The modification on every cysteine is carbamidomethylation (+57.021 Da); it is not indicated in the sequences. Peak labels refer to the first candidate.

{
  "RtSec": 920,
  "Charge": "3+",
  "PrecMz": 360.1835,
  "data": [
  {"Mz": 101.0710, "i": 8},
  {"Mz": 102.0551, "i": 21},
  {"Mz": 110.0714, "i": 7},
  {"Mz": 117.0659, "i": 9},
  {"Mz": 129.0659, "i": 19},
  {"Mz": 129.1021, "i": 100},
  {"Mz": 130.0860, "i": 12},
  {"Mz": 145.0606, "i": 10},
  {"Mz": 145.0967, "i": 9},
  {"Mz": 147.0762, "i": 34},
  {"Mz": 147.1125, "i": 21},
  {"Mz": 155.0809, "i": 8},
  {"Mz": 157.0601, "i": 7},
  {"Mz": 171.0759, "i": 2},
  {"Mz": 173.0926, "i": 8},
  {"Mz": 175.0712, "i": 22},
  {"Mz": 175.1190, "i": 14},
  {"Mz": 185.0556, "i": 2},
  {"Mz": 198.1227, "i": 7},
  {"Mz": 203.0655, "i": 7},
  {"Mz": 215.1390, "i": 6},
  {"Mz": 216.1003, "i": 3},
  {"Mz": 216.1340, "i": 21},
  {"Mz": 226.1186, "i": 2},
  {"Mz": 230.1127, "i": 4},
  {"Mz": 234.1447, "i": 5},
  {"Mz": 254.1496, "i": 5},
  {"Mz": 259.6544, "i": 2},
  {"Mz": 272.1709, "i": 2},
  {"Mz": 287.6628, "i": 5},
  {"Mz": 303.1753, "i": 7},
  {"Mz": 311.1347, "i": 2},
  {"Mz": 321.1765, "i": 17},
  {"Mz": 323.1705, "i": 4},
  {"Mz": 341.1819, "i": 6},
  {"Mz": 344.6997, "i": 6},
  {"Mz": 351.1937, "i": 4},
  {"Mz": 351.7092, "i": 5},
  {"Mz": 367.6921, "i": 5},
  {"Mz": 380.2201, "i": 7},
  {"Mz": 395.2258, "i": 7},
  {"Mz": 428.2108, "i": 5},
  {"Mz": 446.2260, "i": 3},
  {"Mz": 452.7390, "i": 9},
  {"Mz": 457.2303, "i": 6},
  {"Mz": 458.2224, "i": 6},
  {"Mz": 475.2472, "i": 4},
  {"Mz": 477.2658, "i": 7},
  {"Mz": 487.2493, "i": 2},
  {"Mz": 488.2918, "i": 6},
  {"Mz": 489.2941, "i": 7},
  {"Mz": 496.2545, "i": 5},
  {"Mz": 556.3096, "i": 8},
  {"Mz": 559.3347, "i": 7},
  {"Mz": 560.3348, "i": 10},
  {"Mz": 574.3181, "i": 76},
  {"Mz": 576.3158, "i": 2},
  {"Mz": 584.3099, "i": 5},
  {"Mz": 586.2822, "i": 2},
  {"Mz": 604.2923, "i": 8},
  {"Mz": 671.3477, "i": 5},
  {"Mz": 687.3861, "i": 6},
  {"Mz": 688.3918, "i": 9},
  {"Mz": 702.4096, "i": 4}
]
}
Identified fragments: 129.1021: y1-H2O, 130.0860: y1-NH3, 147.0762: a2, 147.1125: y1, 155.0809: int(PG), 157.0601: b2-H2O, 175.0712: b2, 185.0556: int(SD-H2O), 203.0655: int(SD), 216.1340: y2-H2O, 234.1447: y2, 254.1496: int(PGV), 287.6628: y6++, 321.1765: y3, 341.1819: int(PGVS), 351.7092: y7++, 395.2258: y8++, 428.2108: int(DSKP), 452.7390: y9++, 477.2658: y5, 487.2493: y10-H2O++, 496.2545: y10++, 556.3096: y6-H2O, 574.3181: y6, 702.4096: y7
Sequences that fit:
- SSDSKPGVSSK | 0.99
Molecular formula: C43H75N13O19
Theoretical neutral mass: 1077.5302 Da
Precursor mass error: -1.4 ppm
Bond coverage: 9 of 10
From protein: FMR1-interacting protein NUFIP2 (NUFIP2, Q7Z417)
Residues: 303-313
Order not shown by the fragments: G7-V8

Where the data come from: The material is from Homo sapiens. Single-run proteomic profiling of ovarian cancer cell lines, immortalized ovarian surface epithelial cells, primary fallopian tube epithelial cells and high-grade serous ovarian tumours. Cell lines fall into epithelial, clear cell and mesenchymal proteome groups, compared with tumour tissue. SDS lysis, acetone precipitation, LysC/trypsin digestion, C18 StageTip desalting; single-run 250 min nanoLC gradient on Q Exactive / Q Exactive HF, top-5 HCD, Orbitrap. Sample conditions: material: cell line; strain: TYKNUCP. Protease used: trypsin. Fragmentation type: HCD.